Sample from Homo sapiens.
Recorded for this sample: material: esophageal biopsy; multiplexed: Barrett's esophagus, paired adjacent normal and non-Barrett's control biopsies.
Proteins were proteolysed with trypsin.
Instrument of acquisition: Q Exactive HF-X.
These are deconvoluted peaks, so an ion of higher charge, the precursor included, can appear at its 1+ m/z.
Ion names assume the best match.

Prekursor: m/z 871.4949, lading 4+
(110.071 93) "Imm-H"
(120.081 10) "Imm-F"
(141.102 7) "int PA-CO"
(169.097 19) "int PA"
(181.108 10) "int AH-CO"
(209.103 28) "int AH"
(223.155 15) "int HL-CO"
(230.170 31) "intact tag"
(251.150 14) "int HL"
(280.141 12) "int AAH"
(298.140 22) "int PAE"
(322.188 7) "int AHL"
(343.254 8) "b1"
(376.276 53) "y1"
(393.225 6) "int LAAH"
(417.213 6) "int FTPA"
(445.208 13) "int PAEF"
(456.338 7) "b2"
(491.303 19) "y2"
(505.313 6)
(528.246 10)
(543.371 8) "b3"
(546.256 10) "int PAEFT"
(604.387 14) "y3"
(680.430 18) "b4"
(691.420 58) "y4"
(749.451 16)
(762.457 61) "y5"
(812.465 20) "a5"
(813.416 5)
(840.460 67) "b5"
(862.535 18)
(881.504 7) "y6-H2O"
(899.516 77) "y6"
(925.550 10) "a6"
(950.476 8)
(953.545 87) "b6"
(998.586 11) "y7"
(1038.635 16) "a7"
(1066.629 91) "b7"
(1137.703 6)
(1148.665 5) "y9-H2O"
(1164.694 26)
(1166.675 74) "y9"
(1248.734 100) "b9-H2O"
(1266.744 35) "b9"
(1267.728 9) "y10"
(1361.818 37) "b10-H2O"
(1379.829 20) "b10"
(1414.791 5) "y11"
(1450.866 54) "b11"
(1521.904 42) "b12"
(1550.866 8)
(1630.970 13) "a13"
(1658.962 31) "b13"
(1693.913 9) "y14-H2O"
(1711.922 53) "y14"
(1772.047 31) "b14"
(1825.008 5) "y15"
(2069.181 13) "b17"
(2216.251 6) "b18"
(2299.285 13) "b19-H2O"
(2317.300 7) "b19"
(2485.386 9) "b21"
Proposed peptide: (tmt)-LLSHC(cam)LLVTLAAHLPAEFTPAVHASLDK(tmt) - 0.99
Mods: a TMT 6/10/11-plex tag on the N-terminus, carbamidomethylation on C5 and a TMT 6/10/11-plex tag on K28
Calculated monoisotopic mass: 3481.9525 Da
Precursor error: -0.6 ppm
Cleavages seen: 23 of 27
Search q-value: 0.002
Organism: Homo sapiens
Neutral mass: 3481.950 Da